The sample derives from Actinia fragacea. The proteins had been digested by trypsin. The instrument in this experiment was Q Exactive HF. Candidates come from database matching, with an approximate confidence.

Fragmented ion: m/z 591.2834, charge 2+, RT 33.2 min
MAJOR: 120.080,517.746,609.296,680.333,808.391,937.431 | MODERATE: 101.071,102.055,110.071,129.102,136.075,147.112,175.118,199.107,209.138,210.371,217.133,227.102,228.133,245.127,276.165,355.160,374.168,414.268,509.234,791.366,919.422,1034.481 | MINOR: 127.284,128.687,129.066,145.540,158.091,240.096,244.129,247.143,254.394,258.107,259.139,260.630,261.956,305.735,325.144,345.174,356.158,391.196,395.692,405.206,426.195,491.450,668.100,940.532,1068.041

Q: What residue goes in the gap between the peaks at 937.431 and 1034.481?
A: The gap comes to 97.050. The residue that fits is proline (P), residue mass 97.053.

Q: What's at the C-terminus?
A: R = arginine.

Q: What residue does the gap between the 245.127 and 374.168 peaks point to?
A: A difference of 129.041 is observed; it matches glutamate (E), residue mass 129.043.

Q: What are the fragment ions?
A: 175.12 [y1], 276.17 [y2], 405.21 [y3], 609.30 [y5], 680.33 [y6], 808.39 [y7], 937.43 [y8], 1034.48 [y9], 517.75 [y9 2+], 245.13 [b2], 374.17 [b3], 158.09 [y1-NH3], 259.14 [y2-NH3], 791.37 [y7-NH3], 395.69 [y7-H2O 2+], 919.42 [y8-H2O], 509.23 [y9-NH3 2+], 356.16 [b3-H2O], 217.13 [a2], 129.07 [int. AG], 199.11 [int. PE-CO], 227.10 [int. PE], 240.10 [int. EQ-H2O], 258.11 [int. EQ], 355.16 [int. PEQ], 426.20 [int. PEQA], 101.07 [Imm-Q], 102.06 [Imm-E], 120.08 [Imm-F]

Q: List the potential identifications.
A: FPEQAGFETR, 99%

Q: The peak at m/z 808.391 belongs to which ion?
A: Peak at m/z 808.391, assigned y7: the last 7 residues (QAGFETR), charge 1+.

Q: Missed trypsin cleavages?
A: The peptide contains none.